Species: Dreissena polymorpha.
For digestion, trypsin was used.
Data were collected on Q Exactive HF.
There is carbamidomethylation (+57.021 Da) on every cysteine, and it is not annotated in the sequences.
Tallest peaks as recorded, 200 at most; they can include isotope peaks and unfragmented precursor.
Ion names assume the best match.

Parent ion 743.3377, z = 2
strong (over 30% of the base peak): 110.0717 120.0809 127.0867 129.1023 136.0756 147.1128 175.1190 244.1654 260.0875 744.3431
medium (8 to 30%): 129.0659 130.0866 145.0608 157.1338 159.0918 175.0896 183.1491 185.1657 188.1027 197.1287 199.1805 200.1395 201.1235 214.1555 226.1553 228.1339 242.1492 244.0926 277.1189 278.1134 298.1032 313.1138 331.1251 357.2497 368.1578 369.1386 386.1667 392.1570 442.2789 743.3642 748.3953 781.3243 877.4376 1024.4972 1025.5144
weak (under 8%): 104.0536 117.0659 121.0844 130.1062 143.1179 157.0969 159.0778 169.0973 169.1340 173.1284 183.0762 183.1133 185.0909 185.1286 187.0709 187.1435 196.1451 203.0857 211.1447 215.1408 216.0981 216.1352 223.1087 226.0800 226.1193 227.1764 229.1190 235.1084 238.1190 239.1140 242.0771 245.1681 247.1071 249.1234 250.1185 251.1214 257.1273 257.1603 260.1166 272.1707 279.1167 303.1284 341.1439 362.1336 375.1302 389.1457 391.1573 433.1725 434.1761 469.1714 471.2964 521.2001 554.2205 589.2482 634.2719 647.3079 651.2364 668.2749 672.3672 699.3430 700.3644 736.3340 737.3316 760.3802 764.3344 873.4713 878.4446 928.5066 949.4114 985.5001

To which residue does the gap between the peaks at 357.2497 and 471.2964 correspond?
The gap amounts to 114.0467; the matching residue is asparagine (N) at residue mass 114.0429.

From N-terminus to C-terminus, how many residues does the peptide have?
13 residues in total.

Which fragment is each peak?
147.1128 (y1), 244.1654 (y2), 357.2497 (y3), 471.2964 (y4), 748.3953 (y6), 877.4376 (y7), 145.0608 (b2), 260.0875 (b3), 331.1251 (b4), 129.1023 (y1-H2O), 130.0866 (y1-NH3), 226.1553 (y2-H2O), 242.0771 (b3-H2O), 313.1138 (b4-H2O), 117.0659 (a2), 303.1284 (a4), 244.0926 (int(GDA)), 375.1302 (int(GDAM)), 392.1570 (int(NYN)), 521.2001 (int(ENYN)), 554.2205 (int(FENY)), 104.0536 (imm. M), 120.0809 (imm. F), 136.0756 (imm. Y), 121.0844 (imm. F 13C), 130.1062 (y1-H2O 13C), 245.1681 (y2 13C), 878.4446 (y7 13C)

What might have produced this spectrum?
#1 SGDAMFENYNIPK: firm

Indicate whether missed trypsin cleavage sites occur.
No, none.

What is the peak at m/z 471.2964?
m/z 471.2964 is identified as y4, representing the last 4 residues (NIPK), charge 1+.

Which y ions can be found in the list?
y1, y2, y3, y4, y6 and y7.